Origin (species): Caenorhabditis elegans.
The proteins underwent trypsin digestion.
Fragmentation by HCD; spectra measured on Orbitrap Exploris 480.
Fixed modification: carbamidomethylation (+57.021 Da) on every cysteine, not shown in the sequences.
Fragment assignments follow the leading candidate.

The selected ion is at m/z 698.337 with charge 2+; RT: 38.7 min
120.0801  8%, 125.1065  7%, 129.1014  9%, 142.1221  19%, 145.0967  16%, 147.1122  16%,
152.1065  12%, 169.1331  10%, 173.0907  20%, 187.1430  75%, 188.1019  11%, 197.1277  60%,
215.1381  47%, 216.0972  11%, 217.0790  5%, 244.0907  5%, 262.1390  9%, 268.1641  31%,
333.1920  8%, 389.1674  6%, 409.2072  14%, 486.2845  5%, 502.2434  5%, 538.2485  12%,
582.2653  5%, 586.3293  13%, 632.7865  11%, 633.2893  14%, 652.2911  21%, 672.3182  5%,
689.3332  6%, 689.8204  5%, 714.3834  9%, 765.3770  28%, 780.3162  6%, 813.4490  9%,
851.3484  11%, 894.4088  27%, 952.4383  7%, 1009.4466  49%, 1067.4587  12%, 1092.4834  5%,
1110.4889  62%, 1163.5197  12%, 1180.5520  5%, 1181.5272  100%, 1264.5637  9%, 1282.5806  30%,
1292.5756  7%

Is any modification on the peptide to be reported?
None to report.

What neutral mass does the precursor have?
The value is 1394.659 Da, the product of (m/z − 1.00728) and 2.

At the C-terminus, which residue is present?
Lysine (K)

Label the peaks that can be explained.
147.1122 [y1]; 262.1390 [y2]; 409.2072 [y3]; 538.2485 [y4]; 652.2911 [y5]; 765.3770 [y6]; 894.4088 [y7]; 1009.4466 [y8]; 1110.4889 [y9]; 1181.5272 [y10]; 1282.5806 [y11]; 215.1381 [b2]; 502.2434 [b5]; 129.1014 [y1-H2O]; 1092.4834 [y9-H2O]; 1163.5197 [y10-H2O]; 582.2653 [y10-H2O++]; 1264.5637 [y11-H2O]; 632.7865 [y11-H2O++]; 197.1277 [b2-H2O]; 268.1641 [b3-H2O]; 187.1430 [a2]; 689.3332 [precursor-H2O++]; 689.8204 [precursor-NH3++]; 145.0967 [int(TA-CO)]; 173.0907 [int(TA)]; 216.0972 [int(NE-CO)]; 217.0790 [int(TD)]; 244.0907 [int(NE)]; 389.1674 [int(TATD)]; 120.0801 [imm(F)]; 633.2893 [y11-H2O++ isotope]

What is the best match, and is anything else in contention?
LTATDELNEFDK (99%)

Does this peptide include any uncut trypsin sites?
The peptide contains none.

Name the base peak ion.
m/z 1181.5272 represents y10, namely the last 10 residues (ATDELNEFDK), charge 1+.